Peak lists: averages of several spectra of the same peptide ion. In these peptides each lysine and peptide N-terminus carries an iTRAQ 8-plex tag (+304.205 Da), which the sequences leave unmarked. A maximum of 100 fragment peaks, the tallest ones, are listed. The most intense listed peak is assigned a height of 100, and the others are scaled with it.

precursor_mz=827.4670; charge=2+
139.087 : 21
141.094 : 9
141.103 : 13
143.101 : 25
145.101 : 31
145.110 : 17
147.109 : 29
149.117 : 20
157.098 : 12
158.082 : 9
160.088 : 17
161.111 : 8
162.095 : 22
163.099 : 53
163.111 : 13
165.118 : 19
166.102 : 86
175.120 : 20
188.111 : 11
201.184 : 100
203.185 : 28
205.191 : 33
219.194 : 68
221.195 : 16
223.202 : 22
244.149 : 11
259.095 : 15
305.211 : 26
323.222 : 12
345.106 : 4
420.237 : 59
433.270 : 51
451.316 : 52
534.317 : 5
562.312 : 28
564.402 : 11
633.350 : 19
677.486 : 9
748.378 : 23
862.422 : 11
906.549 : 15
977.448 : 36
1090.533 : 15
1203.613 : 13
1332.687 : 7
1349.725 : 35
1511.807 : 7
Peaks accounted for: 451.32 y_1 +K | 564.40 y_2 +L | 677.49 y_3 +I | 906.55 y_5 +ND | 433.27 b_1 +Q | 562.31 b_2 +E | 633.35 b_3 +A | 748.38 b_4 +N[+0.9840] | 862.42 b_5 +N | 977.45 b_6 +D | 1090.53 b_7 +I | 1203.61 b_8 +L | 534.32 a_2 | 345.11 internal N[+0.9840]ND | 305.21 whole tag
Putative IDs:
1. QEAN[+0.9840]NDILK, almost certain
Mods: deamidation on N4; Elemental formula: C57[13C]14H120N18[15N]2O24; Source protein: UPF0325 protein YaeH (yaeH, P62768); Protein positions: 23-31; Residues whose order the peaks leave open: none

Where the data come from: The sample derives from Escherichia coli. Fragmentation mode: HCD.